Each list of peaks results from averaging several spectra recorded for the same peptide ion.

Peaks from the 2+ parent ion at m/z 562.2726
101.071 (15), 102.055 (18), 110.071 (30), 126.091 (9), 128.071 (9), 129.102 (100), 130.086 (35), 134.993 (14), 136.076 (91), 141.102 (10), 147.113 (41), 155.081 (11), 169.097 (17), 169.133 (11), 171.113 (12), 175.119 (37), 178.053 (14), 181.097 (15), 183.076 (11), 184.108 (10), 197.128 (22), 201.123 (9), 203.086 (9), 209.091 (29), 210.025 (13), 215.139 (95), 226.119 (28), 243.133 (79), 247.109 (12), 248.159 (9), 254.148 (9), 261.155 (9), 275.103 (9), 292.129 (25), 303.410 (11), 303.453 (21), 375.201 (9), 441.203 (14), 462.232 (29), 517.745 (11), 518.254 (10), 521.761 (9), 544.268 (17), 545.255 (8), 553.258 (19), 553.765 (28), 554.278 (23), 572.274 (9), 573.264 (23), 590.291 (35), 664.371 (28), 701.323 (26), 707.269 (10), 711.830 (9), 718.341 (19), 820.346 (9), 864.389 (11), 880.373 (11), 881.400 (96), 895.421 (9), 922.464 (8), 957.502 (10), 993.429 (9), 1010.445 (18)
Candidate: LEYQQSNNK [99%]
Modifications: none | Molecular formula: C47H74N14O18 | Theoretical neutral mass: 1122.5306 Da | Intensity explained: 60%
Peak assignments:
mz,ion
147.113,y(1)
261.155,y(2)
375.201,y(3)
462.232,y(4)
590.291,y(5)
718.341,y(6)
881.400,y(7)
441.203,y(7)^2+
1010.445,y(8)
243.133,b(2)
129.102,y(1)-H2O
130.086,y(1)-NH3
572.274,y(5)-H2O
573.264,y(5)-NH3
701.323,y(6)-NH3
864.389,y(7)-NH3
993.429,y(8)-NH3
215.139,a(2)
553.258,precursor-H2O^2+
553.765,precursor-NH3^2+
292.129,internal-YQ
101.071,Imm-Q
102.055,Imm-E
136.076,Imm-Y

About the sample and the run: Sample organism: Escherichia coli. Note that fragmentation was by HCD.